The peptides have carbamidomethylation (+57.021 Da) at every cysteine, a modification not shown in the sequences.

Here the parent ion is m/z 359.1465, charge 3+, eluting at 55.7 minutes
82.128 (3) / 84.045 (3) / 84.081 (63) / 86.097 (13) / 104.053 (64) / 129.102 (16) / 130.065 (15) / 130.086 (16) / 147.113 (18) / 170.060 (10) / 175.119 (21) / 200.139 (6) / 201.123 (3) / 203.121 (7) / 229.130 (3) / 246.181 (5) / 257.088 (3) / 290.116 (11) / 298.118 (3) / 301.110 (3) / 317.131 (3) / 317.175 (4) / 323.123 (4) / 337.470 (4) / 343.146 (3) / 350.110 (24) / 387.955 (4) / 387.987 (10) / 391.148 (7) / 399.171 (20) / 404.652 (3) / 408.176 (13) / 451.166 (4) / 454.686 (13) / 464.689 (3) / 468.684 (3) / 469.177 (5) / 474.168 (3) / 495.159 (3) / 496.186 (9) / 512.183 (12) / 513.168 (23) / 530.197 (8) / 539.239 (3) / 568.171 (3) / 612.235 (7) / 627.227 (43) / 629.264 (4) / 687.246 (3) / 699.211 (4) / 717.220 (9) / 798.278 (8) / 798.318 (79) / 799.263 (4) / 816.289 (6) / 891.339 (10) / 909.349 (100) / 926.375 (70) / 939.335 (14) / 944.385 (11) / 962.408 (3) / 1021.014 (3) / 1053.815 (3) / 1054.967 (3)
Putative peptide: MEWVDMVK and a calcium ion in place of two protons (+37.947 Da), position not fixed by the fragments [good]
Precursor neutral mass: 1074.418 Da
Assigned peaks:
82.128 (3) "unknown" / 84.045 (3) "imm. E-H2O" / 84.081 (63) "imm. K-NH3" / 86.097 (13) "unknown" / 104.053 (64) "imm. M" / 129.102 (16) "y1-H2O" / 130.065 (15) "unknown" / 130.086 (16) "y1-NH3" / 147.113 (18) "y1" / 170.060 (10) "unknown" / 175.119 (21) "unknown" / 200.139 (6) "unknown" / 201.123 (3) "unknown" / 203.121 (7) "unknown" / 229.130 (3) "unknown" / 246.181 (5) "y2" / 257.088 (3) "y4-NH3^2" / 290.116 (11) "unknown" / 298.118 (3) "unknown" / 301.110 (3) "unknown" / 317.131 (3) "unknown" / 317.175 (4) "unknown" / 323.123 (4) "unknown" / 337.470 (4) "unknown" / 343.146 (3) "unknown" / 350.110 (24) "unknown" / 387.955 (4) "unknown" / 387.987 (10) "unknown" / 391.148 (7) "unknown" / 399.171 (20) "y6-H2O^2" / 404.652 (3) "unknown" / 408.176 (13) "y6^2" / 451.166 (4) "unknown" / 454.686 (13) "unknown" / 464.689 (3) "unknown" / 468.684 (3) "unknown" / 469.177 (5) "unknown" / 474.168 (3) "unknown" / 495.159 (3) "unknown" / 496.186 (9) "unknown" / 512.183 (12) "y4-H2O" / 513.168 (23) "y4-NH3" / 530.197 (8) "y4" / 539.239 (3) "unknown" / 568.171 (3) "EWVD[Cation:Ca] internal" / 612.235 (7) "y5-NH3" / 627.227 (43) "unknown" / 629.264 (4) "y5" / 687.246 (3) "unknown" / 699.211 (4) "b5" / 717.220 (9) "unknown" / 798.278 (8) "unknown" / 798.318 (79) "y6-NH3" / 799.263 (4) "unknown" / 816.289 (6) "unknown" / 891.339 (10) "unknown" / 909.349 (100) "unknown" / 926.375 (70) "y7-H2O" / 939.335 (14) "unknown" / 944.385 (11) "y7" / 962.408 (3) "unknown" / 1021.014 (3) "unknown" / 1053.815 (3) "unknown" / 1054.967 (3) "unknown"

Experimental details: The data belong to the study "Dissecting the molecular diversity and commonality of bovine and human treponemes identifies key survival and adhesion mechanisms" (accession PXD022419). Enzyme used for proteolysis: trypsin. Source instrument: Q Exactive.